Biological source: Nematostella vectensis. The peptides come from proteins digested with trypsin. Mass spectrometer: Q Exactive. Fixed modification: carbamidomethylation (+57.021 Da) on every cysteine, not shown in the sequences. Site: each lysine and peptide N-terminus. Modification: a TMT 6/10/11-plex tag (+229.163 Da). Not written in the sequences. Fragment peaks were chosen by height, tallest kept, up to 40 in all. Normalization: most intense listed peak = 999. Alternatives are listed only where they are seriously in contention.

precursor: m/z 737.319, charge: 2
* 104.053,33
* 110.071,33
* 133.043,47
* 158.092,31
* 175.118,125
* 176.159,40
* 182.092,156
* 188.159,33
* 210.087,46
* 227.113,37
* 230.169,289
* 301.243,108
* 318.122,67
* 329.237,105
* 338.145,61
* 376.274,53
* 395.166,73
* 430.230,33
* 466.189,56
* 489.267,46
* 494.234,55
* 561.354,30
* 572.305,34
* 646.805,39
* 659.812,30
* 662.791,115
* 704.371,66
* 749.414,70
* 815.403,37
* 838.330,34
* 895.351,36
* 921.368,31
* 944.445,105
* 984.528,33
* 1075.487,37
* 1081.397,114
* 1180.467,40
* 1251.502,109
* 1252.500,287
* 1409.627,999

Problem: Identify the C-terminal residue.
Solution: Arginine (R).

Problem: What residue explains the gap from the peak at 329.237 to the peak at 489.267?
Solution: The gap amounts to 160.030; the matching residue is cysteine (C) with carbamidomethylation at residue mass 160.031.

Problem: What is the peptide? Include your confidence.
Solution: VCM(+15.99)WGEMCR (very strong)

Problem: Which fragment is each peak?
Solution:
y1: 175.118
y3: 466.189
y6: 838.330
b1: 329.237
b2: 489.267
y1-NH3: 158.092
y2-NH3: 318.122
y7-CH4SO: 921.368
y8-CH4SO: 1081.397
b3-CH4SO: 572.305
b5-CH4SO: 815.403
b6-CH4SO: 944.445
b7-CH4SO: 1075.487
a1: 301.243
M immonium: 104.053
C(cam) immonium: 133.043
whole tag: 230.169